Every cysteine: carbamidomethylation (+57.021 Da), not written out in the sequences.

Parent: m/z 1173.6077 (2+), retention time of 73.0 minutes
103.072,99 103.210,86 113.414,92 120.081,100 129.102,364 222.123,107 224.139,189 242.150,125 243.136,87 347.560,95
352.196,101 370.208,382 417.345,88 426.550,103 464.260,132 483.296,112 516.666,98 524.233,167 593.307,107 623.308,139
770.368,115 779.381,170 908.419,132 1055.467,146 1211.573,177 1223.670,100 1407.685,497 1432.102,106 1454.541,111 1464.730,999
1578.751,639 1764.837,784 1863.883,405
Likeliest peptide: [Acetyl]-AKQIVWNGPVGVFEWEAFAR
Chance of being right: 0.80
Not ruled out: AK[Acetyl]QIVWNGPVGVFEWEAFAR (prob. 0.10)
From protein: Phosphoglycerate kinase 1 (PGK1, P00558); Location: 331-350; Protein's organism: Homo sapiens
Marked peaks for the first candidate: {"120.081": "F immonium", "224.139": "b2-18", "242.150": "b2", "352.196": "b3-18", "370.208": "b3", "464.260": "y4", "483.296": "b4", "593.307": "y5", "779.381": "y6", "908.419": "y7", "1211.573": "y10", "1407.685": "y12", "1464.730": "y13", "1578.751": "y14", "1764.837": "y15", "1863.883": "y16"}

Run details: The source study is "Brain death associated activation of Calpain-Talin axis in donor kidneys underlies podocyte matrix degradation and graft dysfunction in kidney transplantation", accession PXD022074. Organism(s): Homo sapiens. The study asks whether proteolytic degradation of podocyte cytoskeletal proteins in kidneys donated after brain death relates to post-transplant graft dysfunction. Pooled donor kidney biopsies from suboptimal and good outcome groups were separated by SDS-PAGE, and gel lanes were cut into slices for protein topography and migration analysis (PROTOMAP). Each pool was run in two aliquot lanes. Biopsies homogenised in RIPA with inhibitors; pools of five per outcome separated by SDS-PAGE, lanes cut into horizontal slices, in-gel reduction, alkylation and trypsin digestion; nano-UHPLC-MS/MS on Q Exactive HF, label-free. Protease for the digest: trypsin. Recorded on Q Exactive HF.